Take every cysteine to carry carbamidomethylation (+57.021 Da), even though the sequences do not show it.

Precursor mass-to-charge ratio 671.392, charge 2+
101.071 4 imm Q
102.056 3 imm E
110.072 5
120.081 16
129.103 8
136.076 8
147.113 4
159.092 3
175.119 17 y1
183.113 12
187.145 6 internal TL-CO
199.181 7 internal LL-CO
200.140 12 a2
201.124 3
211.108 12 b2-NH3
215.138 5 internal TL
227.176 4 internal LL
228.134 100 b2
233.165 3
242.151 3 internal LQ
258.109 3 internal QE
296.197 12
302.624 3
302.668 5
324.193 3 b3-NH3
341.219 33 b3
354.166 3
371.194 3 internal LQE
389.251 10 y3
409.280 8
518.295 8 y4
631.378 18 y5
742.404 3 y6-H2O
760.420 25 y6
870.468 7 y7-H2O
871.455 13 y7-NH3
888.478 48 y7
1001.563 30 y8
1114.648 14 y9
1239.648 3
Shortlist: {"LNLLQELETLR": 0.99}
Mods: none
Theoretical neutral mass: 1340.7664 Da
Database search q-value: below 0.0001
Source protein: ATP binding cassette sub family F (EmuJ_000523700, A0A068Y475)
Protein positions: 492-502
Taxon: Echinococcus multilocularis
Measured neutral mass: 1340.769 Da
Order not fixed by the main ion series: L1-N2, T9-L10

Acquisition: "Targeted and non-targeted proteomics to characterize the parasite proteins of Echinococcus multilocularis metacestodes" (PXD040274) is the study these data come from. Organism: Echinococcus multilocularis. The sample: material: metacestode vesicle tissue; method: nanoLC C18, Q Exactive, data-dependent label-free. The sample was digested using trypsin. The fragments were produced by HCD.